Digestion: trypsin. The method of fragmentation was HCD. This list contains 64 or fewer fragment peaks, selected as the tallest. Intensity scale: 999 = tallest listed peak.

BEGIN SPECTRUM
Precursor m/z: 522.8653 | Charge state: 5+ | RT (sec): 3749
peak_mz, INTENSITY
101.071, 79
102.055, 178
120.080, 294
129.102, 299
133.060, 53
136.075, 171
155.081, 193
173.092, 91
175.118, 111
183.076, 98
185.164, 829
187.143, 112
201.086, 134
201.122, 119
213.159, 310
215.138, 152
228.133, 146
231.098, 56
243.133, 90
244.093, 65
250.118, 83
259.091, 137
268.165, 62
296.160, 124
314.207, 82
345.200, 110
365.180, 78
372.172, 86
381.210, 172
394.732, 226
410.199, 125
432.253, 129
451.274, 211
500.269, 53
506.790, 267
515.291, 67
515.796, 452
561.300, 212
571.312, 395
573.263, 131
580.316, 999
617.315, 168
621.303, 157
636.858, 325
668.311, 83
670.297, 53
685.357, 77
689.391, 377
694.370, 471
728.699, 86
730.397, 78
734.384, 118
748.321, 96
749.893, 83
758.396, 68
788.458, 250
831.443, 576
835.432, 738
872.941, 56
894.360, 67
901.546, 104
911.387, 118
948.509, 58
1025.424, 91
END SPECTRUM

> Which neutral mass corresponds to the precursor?
Take the m/z, subtract 1.00728, multiply what remains by 5, and you get 2609.290 Da.

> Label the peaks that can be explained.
[(175.118, "y1 +R"), (432.253, "y3 +KE"), (561.300, "y4 +E"), (689.391, "y5 +K"), (345.200, "y5^2"), (788.458, "y6 +V"), (394.732, "y6^2"), (901.546, "y7 +I"), (451.274, "y7^2"), (515.796, "y8^2 +E"), (580.316, "y9^2 +E"), (636.858, "y10^2 +I"), (694.370, "y11^2 +D"), (758.396, "y12^2 +Q"), (872.941, "y14^2 +ND"), (201.086, "b2 +EA"), (506.790, "y8-H2O^2"), (571.312, "y9-H2O^2"), (749.893, "y12-NH3^2"), (183.076, "b2-H2O"), (296.160, "b3-H2O"), (410.199, "b4-H2O"), (573.263, "b5-H2O"), (102.055, "a1"), (173.092, "a2"), (185.164, "IV-CO internal"), (213.159, "IV internal"), (215.138, "IE-CO internal"), (228.133, "LN internal"), (231.098, "EE-CO internal"), (243.133, "IE internal"), (244.093, "DQ internal"), (259.091, "EE internal"), (372.172, "IEE internal"), (101.071, "immonium Q"), (120.080, "immonium F"), (136.075, "immonium Y")]

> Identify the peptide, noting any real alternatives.
- EALNYKFNDQDIEEIVKEKER 0.99

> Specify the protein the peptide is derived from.
RNA polymerase-associated protein RTF1 homolog (RTF1, Q92541), residues 481 to 501.

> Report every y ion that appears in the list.
y1, y3, y4, y5, y6, y7, y8, y9, y10, y11, y12 and y14.

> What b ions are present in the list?
b2.

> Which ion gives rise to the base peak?
At m/z 580.316: y9^2, corresponding to the last 9 residues (EEIVKEKER), charge 2+.